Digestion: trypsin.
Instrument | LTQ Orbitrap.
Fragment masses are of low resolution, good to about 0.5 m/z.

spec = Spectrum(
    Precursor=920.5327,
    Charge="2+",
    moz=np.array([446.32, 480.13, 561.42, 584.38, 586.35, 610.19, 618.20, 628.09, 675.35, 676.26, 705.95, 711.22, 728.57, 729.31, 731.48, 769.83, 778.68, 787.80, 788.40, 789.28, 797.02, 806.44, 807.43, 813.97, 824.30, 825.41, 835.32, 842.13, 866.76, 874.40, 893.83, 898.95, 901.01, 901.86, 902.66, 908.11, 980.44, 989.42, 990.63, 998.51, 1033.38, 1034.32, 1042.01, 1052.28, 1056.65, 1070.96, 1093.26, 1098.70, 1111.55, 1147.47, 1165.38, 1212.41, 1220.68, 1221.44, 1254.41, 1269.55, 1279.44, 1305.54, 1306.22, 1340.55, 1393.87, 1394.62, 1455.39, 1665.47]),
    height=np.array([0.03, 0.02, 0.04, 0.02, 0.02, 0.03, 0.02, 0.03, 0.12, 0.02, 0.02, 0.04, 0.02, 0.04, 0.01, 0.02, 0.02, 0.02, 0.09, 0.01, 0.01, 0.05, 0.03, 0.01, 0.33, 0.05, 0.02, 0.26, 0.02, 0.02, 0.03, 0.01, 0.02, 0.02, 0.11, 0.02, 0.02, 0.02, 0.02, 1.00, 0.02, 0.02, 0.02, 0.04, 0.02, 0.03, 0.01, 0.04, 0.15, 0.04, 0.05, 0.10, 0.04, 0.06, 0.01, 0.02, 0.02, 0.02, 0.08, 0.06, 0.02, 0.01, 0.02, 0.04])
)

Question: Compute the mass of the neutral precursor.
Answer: 1839.051 Da, the result of (m/z minus 1.00728) times 2.

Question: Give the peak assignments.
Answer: [(446.32, "y4"), (675.35, "y6 +ND"), (788.40, "y7 +L"), (998.51, "y9 +PL"), (1111.55, "y10 +L"), (1212.41, "y11 +T"), (1340.55, "y12 +Q"), (835.32, "y15^2 +LTD"), (628.09, "b6"), (729.31, "b7 +T"), (842.13, "b8 +L"), (1052.28, "b10 +PL"), (1165.38, "b11 +L"), (610.19, "b6-H2O"), (711.22, "b7-H2O"), (824.30, "b8-H2O"), (1034.32, "b10-H2O"), (1147.47, "b11-H2O"), (676.26, "y6 isotope"), (789.28, "y7 isotope"), (825.41, "b8-H2O isotope")]

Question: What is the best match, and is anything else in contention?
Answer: GLLTDQTLPLLNDSALR
ID confidence: 0.99

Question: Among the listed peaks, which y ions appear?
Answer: y4, y6, y7, y9, y10, y11, y12 and y15.